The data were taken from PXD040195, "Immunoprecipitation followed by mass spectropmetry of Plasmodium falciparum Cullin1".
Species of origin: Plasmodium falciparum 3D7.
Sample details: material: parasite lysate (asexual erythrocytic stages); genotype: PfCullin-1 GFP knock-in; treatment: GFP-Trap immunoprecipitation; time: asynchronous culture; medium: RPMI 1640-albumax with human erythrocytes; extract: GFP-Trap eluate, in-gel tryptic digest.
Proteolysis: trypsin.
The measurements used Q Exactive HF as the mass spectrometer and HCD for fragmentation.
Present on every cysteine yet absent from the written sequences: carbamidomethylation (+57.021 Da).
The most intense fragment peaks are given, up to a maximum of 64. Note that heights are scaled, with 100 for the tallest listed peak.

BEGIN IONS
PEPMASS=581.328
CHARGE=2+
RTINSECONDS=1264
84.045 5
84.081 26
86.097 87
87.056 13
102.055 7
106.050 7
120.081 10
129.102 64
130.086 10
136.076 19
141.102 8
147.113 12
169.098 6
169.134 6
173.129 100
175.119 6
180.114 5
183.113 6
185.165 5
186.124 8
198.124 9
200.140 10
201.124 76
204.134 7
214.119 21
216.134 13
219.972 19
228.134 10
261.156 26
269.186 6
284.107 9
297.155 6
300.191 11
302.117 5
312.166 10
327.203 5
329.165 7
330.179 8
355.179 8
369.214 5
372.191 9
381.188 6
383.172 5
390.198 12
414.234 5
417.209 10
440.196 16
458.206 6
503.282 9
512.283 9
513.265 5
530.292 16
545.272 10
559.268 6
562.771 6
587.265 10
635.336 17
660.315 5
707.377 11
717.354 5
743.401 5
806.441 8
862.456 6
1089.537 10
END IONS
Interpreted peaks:
a(2)	173.129
imm(L/I)	86.097
b(2)	201.124
imm(K-17)	84.081
y(7)	635.336
imm(N)	87.056
b(3)	300.191
internal LGG	228.134
y(5)-18	503.282
internal GGSK	330.179
y(1)	106.050
b(2)-18	183.113
y(9)	862.456
b(4)	414.234
internal LVN	327.203
Candidate peptides:
- SLVNLGGSKSIS, low, 60%
- other, low, 40%
Precursor neutral mass: 1160.641 Da